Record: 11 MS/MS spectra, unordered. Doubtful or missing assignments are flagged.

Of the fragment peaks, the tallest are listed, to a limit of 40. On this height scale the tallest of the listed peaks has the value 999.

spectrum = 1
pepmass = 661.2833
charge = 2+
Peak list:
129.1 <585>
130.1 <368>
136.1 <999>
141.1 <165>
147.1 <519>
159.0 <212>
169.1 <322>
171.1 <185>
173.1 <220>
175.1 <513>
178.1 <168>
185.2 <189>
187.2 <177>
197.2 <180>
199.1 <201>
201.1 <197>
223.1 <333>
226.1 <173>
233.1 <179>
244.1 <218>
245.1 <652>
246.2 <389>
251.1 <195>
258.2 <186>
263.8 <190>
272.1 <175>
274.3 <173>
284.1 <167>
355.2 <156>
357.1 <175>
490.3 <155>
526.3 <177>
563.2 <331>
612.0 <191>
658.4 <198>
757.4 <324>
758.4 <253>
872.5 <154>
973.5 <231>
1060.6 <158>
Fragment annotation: 129.1 y1-H2O; 147.1 y1; 223.1 a2; 233.1 b2-H2O; 251.1 b2; 490.3 y4; 658.4 y6-H3PO4; 757.4 y7-H3PO4; 872.5 y8-H3PO4; 973.5 y9-H3PO4; 1060.6 y10-H3PO4
Assignment: YSTDVS[Phospho]VDEVK - 0.99
Calculated mass: 1320.5486 Da
Error: +2.6 ppm
Precursor neutral mass: 1320.552 Da

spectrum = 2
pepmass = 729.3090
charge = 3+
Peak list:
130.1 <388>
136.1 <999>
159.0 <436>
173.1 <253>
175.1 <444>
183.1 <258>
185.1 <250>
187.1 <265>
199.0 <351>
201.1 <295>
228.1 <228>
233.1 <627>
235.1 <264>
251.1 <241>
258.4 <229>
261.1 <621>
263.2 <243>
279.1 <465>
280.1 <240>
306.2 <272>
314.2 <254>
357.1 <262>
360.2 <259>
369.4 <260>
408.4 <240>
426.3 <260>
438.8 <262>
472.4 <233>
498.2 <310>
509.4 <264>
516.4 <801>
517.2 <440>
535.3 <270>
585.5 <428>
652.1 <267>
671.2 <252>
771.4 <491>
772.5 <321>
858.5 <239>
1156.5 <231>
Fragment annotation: none made
Assignment: unidentified
Precursor neutral mass: 2184.905 Da

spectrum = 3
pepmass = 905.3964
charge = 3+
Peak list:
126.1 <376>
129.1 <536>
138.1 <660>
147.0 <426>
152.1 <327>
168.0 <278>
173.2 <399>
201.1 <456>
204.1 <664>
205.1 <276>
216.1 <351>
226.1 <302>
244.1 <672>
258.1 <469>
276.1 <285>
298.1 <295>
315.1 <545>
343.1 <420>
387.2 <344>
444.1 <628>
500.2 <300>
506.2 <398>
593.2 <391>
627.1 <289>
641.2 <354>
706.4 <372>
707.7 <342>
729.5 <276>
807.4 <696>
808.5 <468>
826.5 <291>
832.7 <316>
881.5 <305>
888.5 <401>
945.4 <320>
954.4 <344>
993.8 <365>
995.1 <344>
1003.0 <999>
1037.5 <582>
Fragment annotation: none made
Assignment: no peptide assigned
Precursor neutral mass: 2713.167 Da

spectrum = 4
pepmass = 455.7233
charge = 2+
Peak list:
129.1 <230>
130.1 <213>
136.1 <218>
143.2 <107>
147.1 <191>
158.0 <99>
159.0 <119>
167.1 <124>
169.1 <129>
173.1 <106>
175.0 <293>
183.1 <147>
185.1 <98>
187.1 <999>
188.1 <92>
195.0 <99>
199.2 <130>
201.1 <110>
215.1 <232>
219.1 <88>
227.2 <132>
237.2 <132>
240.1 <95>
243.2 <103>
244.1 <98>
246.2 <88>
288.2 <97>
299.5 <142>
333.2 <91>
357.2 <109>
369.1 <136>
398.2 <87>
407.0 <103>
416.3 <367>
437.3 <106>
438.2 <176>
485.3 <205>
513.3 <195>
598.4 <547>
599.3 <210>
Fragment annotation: 175.0 y1; 187.1 a2; 215.1 b2; 407.0 precursor-H3PO4^2; 416.3 y4; 485.3 y5-H3PO4; 598.4 y6-H3PO4; 599.3 y6-H3PO4 13C
Assignment: TLLS[Phospho]PSGR - 0.98
Calculated mass: 909.4321 Da
Error: -0.1 ppm
Precursor neutral mass: 909.432 Da

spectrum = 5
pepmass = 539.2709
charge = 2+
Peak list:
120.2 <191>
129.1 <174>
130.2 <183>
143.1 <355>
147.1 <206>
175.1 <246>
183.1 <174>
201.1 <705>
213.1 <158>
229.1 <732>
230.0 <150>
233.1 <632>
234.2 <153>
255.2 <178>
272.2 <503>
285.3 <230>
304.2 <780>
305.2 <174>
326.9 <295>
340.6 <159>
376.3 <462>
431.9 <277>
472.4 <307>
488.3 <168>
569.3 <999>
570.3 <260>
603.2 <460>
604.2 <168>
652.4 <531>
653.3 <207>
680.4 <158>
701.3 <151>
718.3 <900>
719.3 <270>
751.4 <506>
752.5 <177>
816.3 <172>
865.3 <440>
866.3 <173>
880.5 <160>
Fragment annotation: 175.1 y1; 201.1 a2; 229.1 b2; 255.2 y2-NH3; 272.2 y2; 285.3 y5^2; 326.9 y6-H3PO4^2; 472.4 y4; 569.3 y5; 570.3 y5 13C; 652.4 y6-H3PO4; 653.3 y6-H3PO4 13C; 751.4 y7-H3PO4; 752.5 y7-H3PO4 13C; 880.5 y8-H3PO4
Assignment: VEVT[Phospho]PTVPR - 0.99
Calculated mass: 1076.5267 Da
Error: +0.5 ppm
Precursor neutral mass: 1076.527 Da

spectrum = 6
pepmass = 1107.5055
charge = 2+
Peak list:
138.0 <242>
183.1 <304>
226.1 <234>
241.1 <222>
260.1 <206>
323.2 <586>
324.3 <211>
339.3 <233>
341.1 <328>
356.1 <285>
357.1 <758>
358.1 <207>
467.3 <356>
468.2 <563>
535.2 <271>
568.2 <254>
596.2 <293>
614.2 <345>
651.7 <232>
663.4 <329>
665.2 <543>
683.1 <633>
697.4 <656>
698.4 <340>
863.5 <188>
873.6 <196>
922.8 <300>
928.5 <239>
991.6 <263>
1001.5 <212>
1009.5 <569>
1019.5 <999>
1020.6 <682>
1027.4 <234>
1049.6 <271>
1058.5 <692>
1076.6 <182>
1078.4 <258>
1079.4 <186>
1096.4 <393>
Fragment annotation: none made
Assignment: no confident match
Precursor neutral mass: 2212.996 Da

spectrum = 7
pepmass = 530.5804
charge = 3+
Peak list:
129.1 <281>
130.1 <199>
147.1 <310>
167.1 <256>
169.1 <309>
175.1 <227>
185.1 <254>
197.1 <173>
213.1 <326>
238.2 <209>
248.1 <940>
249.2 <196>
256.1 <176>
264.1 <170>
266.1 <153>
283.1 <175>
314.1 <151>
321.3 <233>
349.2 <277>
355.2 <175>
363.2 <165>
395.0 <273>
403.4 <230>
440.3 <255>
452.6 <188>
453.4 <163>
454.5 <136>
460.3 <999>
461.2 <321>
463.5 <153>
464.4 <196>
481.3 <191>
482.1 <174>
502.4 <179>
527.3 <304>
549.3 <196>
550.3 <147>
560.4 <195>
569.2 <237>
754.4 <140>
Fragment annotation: 129.1 y1-H2O; 147.1 y1; 169.1 a2; 197.1 b2; 248.1 y2; 256.1 a3; 266.1 b3-H2O; 355.2 b4; 363.2 y3; 460.3 y4; 461.2 y4 13C; 481.3 a6; 569.2 y10^2
Assignment: VPSAPGQES[Phospho]PVPDTK isolated at M+1 - 0.98
Calculated mass: 1587.7182 Da
Precursor neutral mass: 1588.719 Da (M+1 peak)

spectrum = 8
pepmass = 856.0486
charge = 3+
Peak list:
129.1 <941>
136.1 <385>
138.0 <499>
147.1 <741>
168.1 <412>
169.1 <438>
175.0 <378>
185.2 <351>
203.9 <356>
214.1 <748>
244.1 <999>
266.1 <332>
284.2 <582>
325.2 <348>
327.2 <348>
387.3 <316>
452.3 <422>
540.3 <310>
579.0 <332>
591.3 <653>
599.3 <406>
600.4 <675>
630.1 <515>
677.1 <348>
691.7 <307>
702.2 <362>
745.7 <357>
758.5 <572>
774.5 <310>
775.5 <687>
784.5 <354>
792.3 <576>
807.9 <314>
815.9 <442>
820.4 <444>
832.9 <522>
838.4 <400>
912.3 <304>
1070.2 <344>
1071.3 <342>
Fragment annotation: none made
Assignment: unknown
Precursor neutral mass: 2565.124 Da

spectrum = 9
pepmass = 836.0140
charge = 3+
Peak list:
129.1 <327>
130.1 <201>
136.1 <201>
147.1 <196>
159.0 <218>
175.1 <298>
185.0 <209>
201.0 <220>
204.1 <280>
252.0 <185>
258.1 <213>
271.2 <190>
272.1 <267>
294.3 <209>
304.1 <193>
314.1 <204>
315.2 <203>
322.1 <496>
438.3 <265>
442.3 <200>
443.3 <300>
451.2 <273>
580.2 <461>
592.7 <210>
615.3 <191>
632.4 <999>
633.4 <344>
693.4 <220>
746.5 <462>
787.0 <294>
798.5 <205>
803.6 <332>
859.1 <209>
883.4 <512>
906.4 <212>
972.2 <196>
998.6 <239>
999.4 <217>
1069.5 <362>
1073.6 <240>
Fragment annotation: 159.0 imm(W); 175.1 y1; 185.0 b2-H3PO4; 322.1 b3-H3PO4; 442.3 y7^2; 451.2 b4-H3PO4; 580.2 b5-H3PO4; 615.3 y5-NH3; 632.4 y5; 633.4 y5 13C; 693.4 b6-H3PO4; 746.5 y6; 803.6 precursor-H3PO4^3; 883.4 y7; 998.6 y8; 1069.5 y9; 1073.6 b20^2
Assignment: S[Phospho]DHEELSGSSTNLADHNPSSWR - 0.65; or SDHEELSGSS[Phospho]TNLADHNPSSWR - 0.10; or SDHEELSGS[Phospho]STNLADHNPSSWR - 0.10; or SDHEELSGSST[Phospho]NLADHNPSSWR - 0.10
The peaks do not settle the modification site.
Precursor neutral mass: 2505.020 Da

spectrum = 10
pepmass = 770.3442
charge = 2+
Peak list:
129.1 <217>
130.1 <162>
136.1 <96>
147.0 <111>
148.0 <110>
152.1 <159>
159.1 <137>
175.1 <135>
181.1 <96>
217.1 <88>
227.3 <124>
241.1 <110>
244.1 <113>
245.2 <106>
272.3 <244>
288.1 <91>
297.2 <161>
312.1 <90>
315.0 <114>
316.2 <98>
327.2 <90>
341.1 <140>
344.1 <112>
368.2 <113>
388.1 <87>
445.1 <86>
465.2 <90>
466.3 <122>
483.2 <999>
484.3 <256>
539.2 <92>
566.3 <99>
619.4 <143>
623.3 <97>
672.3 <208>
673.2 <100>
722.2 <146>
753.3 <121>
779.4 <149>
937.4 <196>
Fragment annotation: none made
Assignment: none found
Precursor neutral mass: 1538.674 Da

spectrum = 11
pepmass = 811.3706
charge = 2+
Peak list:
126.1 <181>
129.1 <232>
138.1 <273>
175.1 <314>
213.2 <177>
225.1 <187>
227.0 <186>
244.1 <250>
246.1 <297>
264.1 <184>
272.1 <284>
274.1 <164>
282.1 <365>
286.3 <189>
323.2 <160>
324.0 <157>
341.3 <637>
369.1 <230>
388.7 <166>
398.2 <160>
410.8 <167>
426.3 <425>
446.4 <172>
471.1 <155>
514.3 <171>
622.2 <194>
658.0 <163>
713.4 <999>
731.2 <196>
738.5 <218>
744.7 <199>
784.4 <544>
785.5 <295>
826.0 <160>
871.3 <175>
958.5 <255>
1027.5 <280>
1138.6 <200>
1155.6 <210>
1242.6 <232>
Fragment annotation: 175.1 y1; 264.1 b3-H2O; 282.1 b3; 369.1 b4; 514.3 y11-H3PO4^2; 784.4 y8; 785.5 y8 13C; 871.3 y9; 958.5 y10; 1027.5 y11-H3PO4; 1155.6 y12-H3PO4; 1242.6 y13-H3PO4
Assignment: GSHSQS[Phospho]SSPGALTLGR - 0.65; or GSHSQSS[Phospho]SPGALTLGR - 0.15; or GSHSQSSS[Phospho]PGALTLGR - 0.10
The peaks do not settle the modification site.
Precursor neutral mass: 1620.727 Da

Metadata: Sample species: Mus musculus. What were the spectra measured on? Orbitrap Fusion Lumos. Expect fragment mass errors of up to 0.5 m/z.